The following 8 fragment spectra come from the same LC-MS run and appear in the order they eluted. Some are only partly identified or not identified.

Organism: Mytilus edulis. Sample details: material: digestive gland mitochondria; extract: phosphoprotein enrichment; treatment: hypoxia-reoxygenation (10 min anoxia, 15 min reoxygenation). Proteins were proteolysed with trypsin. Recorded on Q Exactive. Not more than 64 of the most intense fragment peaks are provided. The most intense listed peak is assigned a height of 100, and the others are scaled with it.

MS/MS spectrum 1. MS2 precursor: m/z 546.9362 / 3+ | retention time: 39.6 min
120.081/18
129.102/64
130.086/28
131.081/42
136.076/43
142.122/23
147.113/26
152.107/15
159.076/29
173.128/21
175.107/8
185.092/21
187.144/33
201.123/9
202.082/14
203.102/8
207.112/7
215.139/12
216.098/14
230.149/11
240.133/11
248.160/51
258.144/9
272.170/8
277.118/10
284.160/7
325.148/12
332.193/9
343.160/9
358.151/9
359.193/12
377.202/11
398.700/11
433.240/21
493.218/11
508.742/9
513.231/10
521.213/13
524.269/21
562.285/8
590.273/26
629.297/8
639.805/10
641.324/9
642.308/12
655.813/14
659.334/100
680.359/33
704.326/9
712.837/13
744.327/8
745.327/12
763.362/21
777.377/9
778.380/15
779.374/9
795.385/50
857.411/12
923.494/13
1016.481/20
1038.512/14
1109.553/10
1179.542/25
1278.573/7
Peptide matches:
1. LTNSNADKN[+0.9840]GVFETK, probability 0.99
Molecular formula: C69H111N19O27
Calculated monoisotopic mass: 1637.7897 Da
Neutral mass: 1637.787 Da
Order not shown by the fragments: S4-N5
Annotated peaks:
- 147.113: y1
- 248.160: y2
- 377.202: y3
- 524.269: y4
- 680.359: y6
- 795.385: y7
- 923.494: y8
- 1038.512: y9
- 1109.553: y10
- 655.813: y12 2+
- 712.837: y13 2+
- 763.362: y14 2+
- 215.139: b2
- 1016.481: b10
- 508.742: b10 2+
- 129.102: y1-H2O
- 130.086: y1-NH3
- 230.149: y2-H2O
- 359.193: y3-H2O
- 777.377: y7-H2O
- 704.326: y13-NH3 2+
- 513.231: b5-NH3
- 187.144: a2
- 120.081: imm. F

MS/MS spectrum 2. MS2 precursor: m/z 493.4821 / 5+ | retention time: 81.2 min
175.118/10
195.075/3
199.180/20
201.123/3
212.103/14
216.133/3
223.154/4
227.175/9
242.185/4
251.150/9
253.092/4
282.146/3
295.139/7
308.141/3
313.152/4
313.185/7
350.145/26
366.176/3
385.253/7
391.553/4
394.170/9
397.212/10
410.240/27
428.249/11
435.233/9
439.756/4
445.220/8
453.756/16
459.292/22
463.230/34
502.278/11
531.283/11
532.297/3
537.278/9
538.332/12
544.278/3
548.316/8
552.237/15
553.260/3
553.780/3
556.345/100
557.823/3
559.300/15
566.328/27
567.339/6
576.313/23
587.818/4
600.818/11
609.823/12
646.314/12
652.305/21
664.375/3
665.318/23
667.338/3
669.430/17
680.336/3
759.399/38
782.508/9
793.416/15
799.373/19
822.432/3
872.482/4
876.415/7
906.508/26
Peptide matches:
1. IKLDGHELPNTLPDHLIPPSKK selected as M+1, probability 0.99
Molecular formula: C112H184N30O32
Calculated monoisotopic mass: 2461.3693 Da
Neutral mass: 2462.374 Da (M+1 peak)
Order not shown by the fragments: I1-K2, L3-H6, P13-H15, P19-K22
Annotated peaks:
- 459.292: y4
- 556.345: y5
- 669.430: y6
- 782.508: y7
- 566.328: y10 2+
- 242.185: b2
- 664.375: b6
- 793.416: b7
- 397.212: b7 2+
- 906.508: b8
- 453.756: b8 2+
- 502.278: b9 2+
- 559.300: b10 2+
- 609.823: b11 2+
- 538.332: y5-H2O
- 557.823: y10-NH3 2+
- 600.818: b11-H2O 2+
- 199.180: internal-LI-CO
- 212.103: internal-PN
- 216.133: internal-SK
- 223.154: internal-HL-CO
- 227.175: internal-LI
- 251.150: internal-HL
- 253.092: internal-DH
- 282.146: internal-PPS
- 295.139: internal-PNT-H2O
- 313.152: internal-PNT
- 313.185: internal-PSK
- 350.145: internal-PDH
- 366.176: internal-DHL
- 410.240: internal-PPSK
- 463.230: internal-LPDH
- 576.313: internal-PDHLI

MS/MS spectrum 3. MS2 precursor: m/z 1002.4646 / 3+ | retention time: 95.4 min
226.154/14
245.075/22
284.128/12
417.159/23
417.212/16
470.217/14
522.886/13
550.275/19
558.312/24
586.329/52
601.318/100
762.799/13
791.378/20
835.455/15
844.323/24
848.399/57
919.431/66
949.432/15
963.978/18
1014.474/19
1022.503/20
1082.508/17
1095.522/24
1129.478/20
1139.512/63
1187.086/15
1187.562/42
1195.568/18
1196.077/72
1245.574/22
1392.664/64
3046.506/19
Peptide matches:
1. GATLQIDAPSTQN[+0.9840]GEEPGVGYAGPGSNFNR, probability 0.55
2. another sequence or form, probability 0.45
Neutral mass: 3004.372 Da
Annotated peaks:
- 550.275: y4
- 791.378: y7
- 848.399: y8
- 919.431: y9
- 1082.508: y10
- 1139.512: y11
- 1392.664: y14

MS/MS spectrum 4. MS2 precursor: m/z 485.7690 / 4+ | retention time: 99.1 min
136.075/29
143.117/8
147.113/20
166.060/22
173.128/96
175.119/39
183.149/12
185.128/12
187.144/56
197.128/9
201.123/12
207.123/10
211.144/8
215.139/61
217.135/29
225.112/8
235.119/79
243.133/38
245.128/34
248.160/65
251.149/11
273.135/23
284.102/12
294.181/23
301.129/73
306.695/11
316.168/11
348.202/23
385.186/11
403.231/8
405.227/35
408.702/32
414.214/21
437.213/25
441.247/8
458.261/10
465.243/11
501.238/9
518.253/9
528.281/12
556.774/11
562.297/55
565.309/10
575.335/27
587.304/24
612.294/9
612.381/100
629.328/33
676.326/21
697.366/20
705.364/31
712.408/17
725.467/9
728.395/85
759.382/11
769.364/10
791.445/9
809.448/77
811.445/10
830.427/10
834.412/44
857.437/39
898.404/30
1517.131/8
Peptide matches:
1. SIYHLTMLAVPHLVDTK selected as M+2, probability 0.90
Molecular formula: C89H144N22O24S
Calculated monoisotopic mass: 1937.0445 Da
Neutral mass: 1939.047 Da (M+2 peak)
Order not shown by the fragments: S1-I2, Y3-H4, L5-V10, L13-D15
Annotated peaks:
- 147.113: y1
- 248.160: y2
- 575.335: y5
- 712.408: y6
- 809.448: y7
- 405.227: y7 2+
- 201.123: b2
- 501.238: b4
- 565.309: b10 2+
- 791.445: y7-H2O
- 697.366: b6-H2O
- 173.128: a2
- 316.168: internal-MLA
- 348.202: internal-PHL
- 414.214: internal-IYH
- 465.243: internal-HLVD
- 562.297: internal-PHLVD
- 136.075: imm. Y

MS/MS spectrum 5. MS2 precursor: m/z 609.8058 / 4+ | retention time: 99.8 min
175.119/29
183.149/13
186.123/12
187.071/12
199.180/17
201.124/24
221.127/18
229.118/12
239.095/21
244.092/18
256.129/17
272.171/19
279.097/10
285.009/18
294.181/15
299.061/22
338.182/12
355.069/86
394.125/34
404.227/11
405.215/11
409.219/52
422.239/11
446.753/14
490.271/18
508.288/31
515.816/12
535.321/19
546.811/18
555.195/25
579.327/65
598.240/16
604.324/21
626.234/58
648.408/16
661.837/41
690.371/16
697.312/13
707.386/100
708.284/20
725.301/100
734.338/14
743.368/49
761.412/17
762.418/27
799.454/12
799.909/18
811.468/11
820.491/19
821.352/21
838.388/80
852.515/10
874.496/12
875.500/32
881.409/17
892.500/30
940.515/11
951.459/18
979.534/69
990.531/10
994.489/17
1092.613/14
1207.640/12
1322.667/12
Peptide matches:
1. DNGMHAVIIYDDLSK[+57.0215]QAVAYR, probability 0.90
Molecular formula: C106H166N30O34S
Calculated monoisotopic mass: 2435.1903 Da
Neutral mass: 2435.194 Da
Order not shown by the fragments: D1-H5
Annotated peaks:
- 175.119: y1
- 338.182: y2
- 409.219: y3
- 508.288: y4
- 579.327: y5
- 707.386: y6
- 892.500: y7
- 446.753: y7 2+
- 979.534: y8
- 490.271: y8 2+
- 1092.613: y9
- 546.811: y9 2+
- 1207.640: y10
- 604.324: y10 2+
- 1322.667: y11
- 661.837: y11 2+
- 743.368: y12 2+
- 799.909: y13 2+
- 555.195: b5
- 626.234: b6
- 725.301: b7
- 838.388: b8
- 821.352: b8-NH3
- 598.240: a6
- 697.312: a7
- 201.124: internal-LS
- 229.118: internal-DL
- 279.097: internal-YD
- 394.125: internal-YDD
- 405.215: internal-AVAY

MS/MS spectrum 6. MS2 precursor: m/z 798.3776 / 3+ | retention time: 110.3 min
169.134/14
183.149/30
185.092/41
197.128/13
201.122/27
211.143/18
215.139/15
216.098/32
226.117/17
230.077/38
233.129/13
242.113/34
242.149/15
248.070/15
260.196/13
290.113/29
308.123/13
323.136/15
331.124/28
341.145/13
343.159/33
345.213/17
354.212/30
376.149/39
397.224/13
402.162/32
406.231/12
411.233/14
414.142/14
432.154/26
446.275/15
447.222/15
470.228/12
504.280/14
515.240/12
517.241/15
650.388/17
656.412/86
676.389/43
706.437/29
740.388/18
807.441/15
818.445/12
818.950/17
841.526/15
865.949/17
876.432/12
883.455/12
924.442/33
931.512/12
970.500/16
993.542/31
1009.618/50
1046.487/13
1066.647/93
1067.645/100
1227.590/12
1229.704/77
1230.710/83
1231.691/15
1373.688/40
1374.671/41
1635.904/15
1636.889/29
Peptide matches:
1. TNVPQTLMTFEC[+57.0215]SNSLYGTTK selected as M+1, probability 0.55
2. another sequence or form, probability 0.45
Neutral mass: 2392.111 Da (M+1 peak)
Annotated peaks:
- 406.231: y4
- 883.455: y8
- 970.500: y9
- 216.098: b2

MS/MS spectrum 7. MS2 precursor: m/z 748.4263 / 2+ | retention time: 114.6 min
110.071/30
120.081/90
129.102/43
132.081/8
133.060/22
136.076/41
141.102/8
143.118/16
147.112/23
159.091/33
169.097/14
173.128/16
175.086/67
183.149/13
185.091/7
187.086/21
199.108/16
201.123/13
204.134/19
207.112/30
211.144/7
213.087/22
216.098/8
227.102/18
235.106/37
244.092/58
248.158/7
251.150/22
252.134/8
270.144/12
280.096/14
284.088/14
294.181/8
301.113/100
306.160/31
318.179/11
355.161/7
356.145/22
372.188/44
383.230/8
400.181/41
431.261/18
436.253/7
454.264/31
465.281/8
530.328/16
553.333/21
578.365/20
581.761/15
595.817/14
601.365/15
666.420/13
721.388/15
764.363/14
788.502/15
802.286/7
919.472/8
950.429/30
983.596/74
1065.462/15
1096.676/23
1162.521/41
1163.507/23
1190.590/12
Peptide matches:
1. N[+0.9840]QGVIPATIAVINGK, probability 0.65
2. NQ[+0.9840]GVIPATIAVINGK, probability 0.35
Neutral mass: 1494.838 Da
Annotated peaks (first sequence):
- 147.112: y1
- 204.134: y2
- 318.179: y3
- 431.261: y4
- 530.328: y5
- 601.365: y6
- 1096.676: y11
- 244.092: b2
- 301.113: b3
- 400.181: b4
- 129.102: y1-H2O
- 284.088: b3-NH3
- 216.098: a2
- 372.188: a4
- 252.134: internal-PAT-H2O
- 270.144: internal-PAT
- 383.230: internal-IPAT
- 454.264: internal-PATIA
- 553.333: internal-PATIAV

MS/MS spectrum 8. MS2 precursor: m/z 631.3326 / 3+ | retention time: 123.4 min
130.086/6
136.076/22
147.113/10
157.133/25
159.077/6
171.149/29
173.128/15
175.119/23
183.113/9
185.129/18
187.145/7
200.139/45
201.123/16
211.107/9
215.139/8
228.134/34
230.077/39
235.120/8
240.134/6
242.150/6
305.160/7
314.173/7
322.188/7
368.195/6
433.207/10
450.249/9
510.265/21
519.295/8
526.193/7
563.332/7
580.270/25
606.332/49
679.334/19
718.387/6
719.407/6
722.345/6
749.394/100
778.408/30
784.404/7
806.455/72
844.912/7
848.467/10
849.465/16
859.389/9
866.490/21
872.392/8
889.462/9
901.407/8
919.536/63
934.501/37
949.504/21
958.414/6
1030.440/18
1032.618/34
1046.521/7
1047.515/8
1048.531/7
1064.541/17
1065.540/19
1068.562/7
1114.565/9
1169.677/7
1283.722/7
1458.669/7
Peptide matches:
1. IAEYMNHLISIGVAGFR selected as M+1, probability 0.99
Molecular formula: C86H135N23O23S
Calculated monoisotopic mass: 1889.9822 Da
Neutral mass: 1890.976 Da (M+1 peak)
Order not shown by the fragments: Y4-M5, G12-V13, A14-G15
Annotated peaks:
- 175.119: y1
- 322.188: y2
- 450.249: y4
- 606.332: y6
- 719.407: y7
- 806.455: y8
- 919.536: y9
- 1032.618: y10
- 1169.677: y11
- 1283.722: y12
- 889.462: y16 2+
- 185.129: b2
- 314.173: b3
- 859.389: b7
- 305.160: y2-NH3
- 157.133: a2
- 228.134: internal-GVA
- 136.076: imm. Y